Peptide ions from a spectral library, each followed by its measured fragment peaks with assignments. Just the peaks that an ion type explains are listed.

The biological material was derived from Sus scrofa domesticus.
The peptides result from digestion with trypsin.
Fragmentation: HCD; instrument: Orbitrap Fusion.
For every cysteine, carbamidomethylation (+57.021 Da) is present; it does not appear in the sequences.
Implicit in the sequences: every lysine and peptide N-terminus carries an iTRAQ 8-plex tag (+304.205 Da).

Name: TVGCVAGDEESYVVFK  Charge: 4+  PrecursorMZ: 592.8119
* [133.043,16] (Imm-C(cam))
* [136.076,61] (Imm-Y)
* [244.093,9] (int. AGD)
* [299.695,6] (y2^2)
* [302.099,8] (int. GDE)
* [406.255,35] (b1)
* [451.314,100] (y1)
* [487.316,10] (b2-H2O)
* [505.324,33] (b2)
* [562.346,36] (b3)
* [598.383,80] (y2)
* [694.382,17] (a4)
* [697.451,37] (y3)
* [722.377,58] (b4)
* [793.451,7] (a5)
* [796.519,12] (y4)
* [821.446,27] (b5)
* [892.482,16] (b6)
* [949.503,7] (b7)
* [1064.530,11] (b8)
* [1391.643,9] (b11-H2O)
Est. probability: 0.99